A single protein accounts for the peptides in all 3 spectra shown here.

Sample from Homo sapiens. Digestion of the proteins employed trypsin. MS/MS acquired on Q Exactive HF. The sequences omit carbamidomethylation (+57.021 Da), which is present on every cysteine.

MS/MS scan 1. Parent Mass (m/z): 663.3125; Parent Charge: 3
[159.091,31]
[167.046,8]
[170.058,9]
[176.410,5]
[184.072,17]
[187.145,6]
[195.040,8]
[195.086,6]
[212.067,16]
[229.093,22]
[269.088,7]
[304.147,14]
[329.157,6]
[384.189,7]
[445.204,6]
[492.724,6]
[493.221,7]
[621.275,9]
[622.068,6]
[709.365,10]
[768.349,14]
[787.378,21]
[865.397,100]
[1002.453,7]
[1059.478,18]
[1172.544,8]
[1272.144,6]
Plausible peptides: {"NNWGGSLSLGHPFGATGCR": 0.99}
Labelled peaks:
493.22 → y4
621.28 → y6
768.35 → y7
865.40 → y8
1002.45 → y9
1059.48 → y10
787.38 → y16^2
229.09 → b2
492.72 → y9-H2O^2
212.07 → b2-NH3
195.09 → int(GH)
159.09 → imm W

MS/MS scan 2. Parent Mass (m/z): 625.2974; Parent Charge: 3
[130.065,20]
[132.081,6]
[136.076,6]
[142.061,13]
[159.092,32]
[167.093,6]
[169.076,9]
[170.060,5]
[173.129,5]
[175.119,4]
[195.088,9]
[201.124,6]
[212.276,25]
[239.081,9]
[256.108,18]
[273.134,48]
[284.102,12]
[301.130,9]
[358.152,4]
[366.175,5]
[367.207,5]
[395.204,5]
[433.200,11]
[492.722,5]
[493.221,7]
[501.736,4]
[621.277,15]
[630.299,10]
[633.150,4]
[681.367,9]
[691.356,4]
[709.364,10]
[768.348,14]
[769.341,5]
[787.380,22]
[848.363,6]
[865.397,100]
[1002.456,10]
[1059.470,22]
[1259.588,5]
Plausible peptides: {"NWGGSLSLGHPFGATGCR": 0.99}
Labelled peaks:
175.12 → y1
493.22 → y4
621.28 → y6
768.35 → y7
865.40 → y8
433.20 → y8^2
1002.46 → y9
501.74 → y9^2
1059.47 → y10
1259.59 → y12
630.30 → y12^2
787.38 → y16^2
301.13 → b2
358.15 → b3
848.36 → y8-NH3
492.72 → y9-H2O^2
284.10 → b2-NH3
273.13 → a2
167.09 → int(GH-CO)
173.13 → int(SL-CO)
195.09 → int(GH)
201.12 → int(SL)
395.20 → int(SLGH)
159.09 → imm W

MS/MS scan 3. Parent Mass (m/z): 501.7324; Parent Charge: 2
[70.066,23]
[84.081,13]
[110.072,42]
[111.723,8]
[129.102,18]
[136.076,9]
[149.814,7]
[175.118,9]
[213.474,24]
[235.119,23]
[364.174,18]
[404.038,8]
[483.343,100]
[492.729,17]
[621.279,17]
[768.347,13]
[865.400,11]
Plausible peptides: {"HPFGATGCR": 0.99}
Labelled peaks:
175.12 → y1
621.28 → y6
768.35 → y7
865.40 → y8
235.12 → b2
364.17 → b3-H2O
492.73 → prec-H2O^2
70.07 → imm P
110.07 → imm H

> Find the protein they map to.
Trifunctional enzyme subunit beta, mitochondrial (HADHB, P55084).

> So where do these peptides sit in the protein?
NNWGGSLSLGHPFGATGCR (418-436), NWGGSLSLGHPFGATGCR (419-436), HPFGATGCR (428-436).

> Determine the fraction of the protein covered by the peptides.
Sequence coverage: 19/474 residues, 4%.